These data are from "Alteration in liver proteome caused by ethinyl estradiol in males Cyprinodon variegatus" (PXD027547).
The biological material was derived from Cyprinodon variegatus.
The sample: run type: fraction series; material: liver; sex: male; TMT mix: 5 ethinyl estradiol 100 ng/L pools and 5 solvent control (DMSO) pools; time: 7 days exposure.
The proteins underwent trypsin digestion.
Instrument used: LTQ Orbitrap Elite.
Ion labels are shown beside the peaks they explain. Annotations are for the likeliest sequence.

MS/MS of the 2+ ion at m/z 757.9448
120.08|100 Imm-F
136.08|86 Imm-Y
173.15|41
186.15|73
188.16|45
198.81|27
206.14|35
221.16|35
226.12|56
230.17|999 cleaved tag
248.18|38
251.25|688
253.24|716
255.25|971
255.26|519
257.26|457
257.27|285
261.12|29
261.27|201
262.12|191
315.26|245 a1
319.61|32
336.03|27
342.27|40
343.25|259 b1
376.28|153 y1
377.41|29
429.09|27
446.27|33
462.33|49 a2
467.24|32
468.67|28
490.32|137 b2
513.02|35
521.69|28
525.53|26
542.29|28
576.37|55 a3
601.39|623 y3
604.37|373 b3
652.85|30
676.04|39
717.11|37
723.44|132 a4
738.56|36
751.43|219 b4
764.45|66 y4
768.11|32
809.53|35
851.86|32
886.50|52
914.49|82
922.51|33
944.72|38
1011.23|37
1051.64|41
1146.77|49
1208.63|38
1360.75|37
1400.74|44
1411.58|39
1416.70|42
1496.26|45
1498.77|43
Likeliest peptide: [TMT6plex]-IFNFYPQK[TMT6plex] 99%
Modified residues: a TMT 6/10/11-plex tag on the N-terminus and a TMT 6/10/11-plex tag on K8; Molecular formula: C69[13C]8H113N13[15N]2O16; Precursor mass error: +3.4 ppm; Share of listed intensity explained: 38%; Cleavages seen: 6 of 7; Source protein: Dihydropyrimidinase (A0A3Q2CQB2); Observed mass: 1513.875 Da; Order not fixed by the main ion series: P6-Q7